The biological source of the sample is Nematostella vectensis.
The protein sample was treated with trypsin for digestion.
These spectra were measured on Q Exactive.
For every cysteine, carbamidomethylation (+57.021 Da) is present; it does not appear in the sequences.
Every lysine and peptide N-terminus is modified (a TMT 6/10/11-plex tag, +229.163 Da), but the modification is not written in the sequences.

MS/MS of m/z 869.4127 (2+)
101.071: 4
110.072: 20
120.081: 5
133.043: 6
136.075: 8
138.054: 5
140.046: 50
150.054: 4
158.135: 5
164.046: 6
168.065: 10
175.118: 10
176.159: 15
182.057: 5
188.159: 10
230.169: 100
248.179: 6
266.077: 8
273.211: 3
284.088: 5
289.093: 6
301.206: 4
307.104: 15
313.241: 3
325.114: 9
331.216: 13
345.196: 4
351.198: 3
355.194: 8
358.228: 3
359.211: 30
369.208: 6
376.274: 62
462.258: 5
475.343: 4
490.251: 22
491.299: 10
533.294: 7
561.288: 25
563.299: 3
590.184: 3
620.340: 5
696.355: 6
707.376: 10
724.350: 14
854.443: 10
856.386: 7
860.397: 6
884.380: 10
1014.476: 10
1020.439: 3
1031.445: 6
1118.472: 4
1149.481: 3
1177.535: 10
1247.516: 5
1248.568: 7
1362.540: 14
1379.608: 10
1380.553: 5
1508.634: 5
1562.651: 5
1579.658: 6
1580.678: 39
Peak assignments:
| m/z | ion |
|---|---|
| 120.081 | imm F |
| 133.043 | imm C(cam) |
| 136.075 | imm Y |
| 230.169 | intact tag |
| 331.216 | a1+ |
| 359.211 | b1+ |
| 376.274 | y1+ |
| 462.258 | a2+ |
| 490.251 | b2+ |
| 491.299 | y2+ |
| 533.294 | a3+ |
| 561.288 | b3+ |
| 620.340 | y3+ |
| 696.355 | a4+ |
| 707.376 | y4+ |
| 724.350 | b4+ |
| 854.443 | y5+ |
| 856.386 | a5+ |
| 860.397 | parent-H2O++ |
| 884.380 | b5+ |
| 1014.476 | y6+ |
| 1031.445 | b6+ |
| 1118.472 | b7+ |
| 1177.535 | y7+ |
| 1247.516 | b8+ |
| 1248.568 | y8+ |
| 1362.540 | b9+ |
| 1379.608 | y9+ |
Proposed peptide: EMAYCFSEDK, probability 99%
Elemental formula: C70[13C]8H118N14[15N]2O24S2 | Precursor error: -2.7 ppm | Share of listed intensity explained: 58% | Bond coverage: 9 of 9 | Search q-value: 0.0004 | Organism: Nematostella vectensis | Order taken from the database: none